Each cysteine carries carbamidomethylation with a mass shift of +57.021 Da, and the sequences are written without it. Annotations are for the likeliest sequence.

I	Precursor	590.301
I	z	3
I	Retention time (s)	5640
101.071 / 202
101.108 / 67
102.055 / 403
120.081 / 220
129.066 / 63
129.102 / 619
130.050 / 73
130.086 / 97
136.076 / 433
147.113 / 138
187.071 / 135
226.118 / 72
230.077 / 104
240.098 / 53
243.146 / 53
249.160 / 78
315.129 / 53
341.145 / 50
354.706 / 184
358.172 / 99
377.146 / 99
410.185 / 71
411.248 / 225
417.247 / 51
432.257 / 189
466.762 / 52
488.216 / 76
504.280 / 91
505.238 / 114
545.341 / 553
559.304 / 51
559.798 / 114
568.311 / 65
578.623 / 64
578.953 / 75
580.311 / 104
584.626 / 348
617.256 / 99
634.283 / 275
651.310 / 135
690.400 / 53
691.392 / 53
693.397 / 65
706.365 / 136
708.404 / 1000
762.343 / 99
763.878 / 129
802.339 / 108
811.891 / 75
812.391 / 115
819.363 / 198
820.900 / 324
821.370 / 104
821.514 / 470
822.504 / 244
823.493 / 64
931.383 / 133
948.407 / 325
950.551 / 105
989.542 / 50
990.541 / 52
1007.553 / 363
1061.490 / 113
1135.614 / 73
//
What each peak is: 147.11 = y1 +K, 432.26 = y3 +RE, 545.34 = y4 +L, 708.40 = y5 +Y, 354.71 = y5^2+, 411.25 = y6^2+ +L, 1007.55 = y8 +GE, 504.28 = y8^2+, 1135.61 = y9 +Q, 568.31 = y9^2+, 706.37 = y11^2+ +FE, 763.88 = y12^2+ +D, 820.90 = y13^2+ +N, 243.15 = b2 +KN, 358.17 = b3 +D, 505.24 = b4 +F, 634.28 = b5 +E, 762.34 = b6 +Q, 819.36 = b7 +G, 410.19 = b7^2+, 948.41 = b8 +E, 1061.49 = b9 +L, 811.89 = b13^2+, 129.10 = y1-18, 130.09 = y1-17, 690.40 = y5-18, 466.76 = y7-18^2+, 989.54 = y8-18, 559.30 = y9-18^2+, 559.80 = y9-17^2+, 812.39 = y13-17^2+, 226.12 = b2-17, 341.15 = b3-17, 488.22 = b4-17, 617.26 = b5-17, 802.34 = b7-17, 931.38 = b8-17, 101.11 = a1, 584.63 = prec-17^3+, 187.07 = GE internal, 230.08 = ND internal, 315.13 = EQG internal, 377.15 = NDF internal, 101.07 = Q immonium, 102.06 = E immonium, 120.08 = F immonium, 136.08 = Y immonium, 990.54 = y8-18 isotope
Top hit: KNDFEQGELYLREK
Assignment confidence: very strong
Elemental formula: C78H121N21O26
Calculated monoisotopic mass: 1767.8792 Da
Protein match: Serine beta-lactamase-like protein LACTB, mitochondrial (LACTB, P83111)
Precursor neutral mass: 1767.881 Da
Order not fixed by the main ion series: R12-E13

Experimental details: This one is from Homo sapiens. The sample: method: Q Exactive, LC-MS/MS. Digestion was done with trypsin. The method of fragmentation was HCD.